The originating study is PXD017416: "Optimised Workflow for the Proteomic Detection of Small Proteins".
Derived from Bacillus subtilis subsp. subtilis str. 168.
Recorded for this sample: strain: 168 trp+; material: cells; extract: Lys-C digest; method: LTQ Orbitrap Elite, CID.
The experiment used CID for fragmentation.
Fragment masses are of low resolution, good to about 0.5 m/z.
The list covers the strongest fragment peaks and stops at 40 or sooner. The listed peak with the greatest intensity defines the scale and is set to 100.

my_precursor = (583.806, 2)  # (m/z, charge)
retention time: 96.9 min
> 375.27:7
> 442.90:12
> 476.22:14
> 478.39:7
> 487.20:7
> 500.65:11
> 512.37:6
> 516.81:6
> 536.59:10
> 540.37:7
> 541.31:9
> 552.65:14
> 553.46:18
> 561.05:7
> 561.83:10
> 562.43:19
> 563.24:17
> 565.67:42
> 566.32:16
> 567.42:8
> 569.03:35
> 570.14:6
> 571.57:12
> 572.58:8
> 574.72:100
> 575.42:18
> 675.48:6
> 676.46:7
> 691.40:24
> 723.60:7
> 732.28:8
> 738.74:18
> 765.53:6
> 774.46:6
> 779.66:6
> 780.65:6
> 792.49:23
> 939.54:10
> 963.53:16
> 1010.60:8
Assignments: y7 = 691.40, y8 = 792.49, y9 = 939.54, y10 = 1010.60, b3 = 375.27, b4 = 476.22, b9 = 963.53, y8-H2O = 774.46, precursor-H2O++ = 574.72
Assignment: (+43.01)-IAFTGSTEIGK
Reliability: very likely, 90%
PTMs: carbamylation on the N-terminus | Molecular formula: C51H83N13O18 | Theoretical neutral mass: 1165.5979 Da | Matched intensity: 36% | Cleavages seen: 5 of 10 | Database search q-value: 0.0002 | Protein: Putative aldehyde dehydrogenase DhaS (dhaS, O34660) | Location: 240-250 | Species: Bacillus subtilis | Residues whose order the peaks leave open: G5-I9, G10-K11